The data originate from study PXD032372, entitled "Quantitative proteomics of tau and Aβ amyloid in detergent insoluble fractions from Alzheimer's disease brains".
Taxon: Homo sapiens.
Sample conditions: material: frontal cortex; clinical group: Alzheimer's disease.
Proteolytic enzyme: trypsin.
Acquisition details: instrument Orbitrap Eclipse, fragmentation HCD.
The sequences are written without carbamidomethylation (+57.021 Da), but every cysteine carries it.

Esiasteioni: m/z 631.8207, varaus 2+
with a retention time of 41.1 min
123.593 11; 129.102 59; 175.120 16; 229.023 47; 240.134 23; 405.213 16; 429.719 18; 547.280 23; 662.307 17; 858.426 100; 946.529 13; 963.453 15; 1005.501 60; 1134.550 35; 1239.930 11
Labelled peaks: 175.120 = y1 +R, 547.280 = y5, 662.307 = y6 +D, 858.426 = y8 +PV, 429.719 = y8^2, 1005.501 = y9 +F, 1134.550 = y10 +E, 405.213 = b3 +KEF, 240.134 = b2-18
Putative peptide: KEFPVDVEGSR
How sure: 99%
Mods: none
Elemental formula: C55H87N15O19
Cleavages seen: 6 of 10
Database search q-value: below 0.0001
Protein: Kalirin (KALRN, O60229)
Position in protein: 214-224
Neutral mass: 1261.627 Da
Stretches of unproven order: P4-V5, V7-S10